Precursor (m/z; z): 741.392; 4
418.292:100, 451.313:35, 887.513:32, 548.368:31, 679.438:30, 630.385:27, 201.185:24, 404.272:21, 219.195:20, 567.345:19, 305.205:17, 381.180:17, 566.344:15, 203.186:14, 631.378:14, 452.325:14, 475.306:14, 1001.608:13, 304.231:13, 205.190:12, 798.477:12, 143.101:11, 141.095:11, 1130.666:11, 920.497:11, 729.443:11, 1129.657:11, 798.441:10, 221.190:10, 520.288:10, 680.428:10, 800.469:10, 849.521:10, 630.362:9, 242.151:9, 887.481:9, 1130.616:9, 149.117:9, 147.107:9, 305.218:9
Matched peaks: {"451.31": "y1 +K[iTRAQ8plex]", "548.37": "y2 +P", "920.50": "b6"}
Proposed peptide: [iTRAQ8plex]-VAMQDATAQM[Oxidation]AMLQFISSGLPK[iTRAQ8plex]
Est. probability: 0.25
Also possible: [iTRAQ8plex]-VAMQDATAQMAM[Oxidation]LQFISSGLPK[iTRAQ8plex] [0.25]; [iTRAQ8plex]-VAM[Oxidation]QDATAQMAMLQFISSGLPK[iTRAQ8plex] [0.10]; [iTRAQ8plex]-RNGTGINPYC[Carbamidomethyl]ALIEEAYGLDK[iTRAQ8plex] [0.10]
Observed mass: 2961.539 Da

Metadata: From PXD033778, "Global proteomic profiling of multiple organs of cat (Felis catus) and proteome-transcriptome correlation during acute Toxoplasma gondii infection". Biological source: Felis catus. The sample: time: 7 days post-infection. Proteolysis was carried out with trypsin. Instrument: TripleTOF 5600.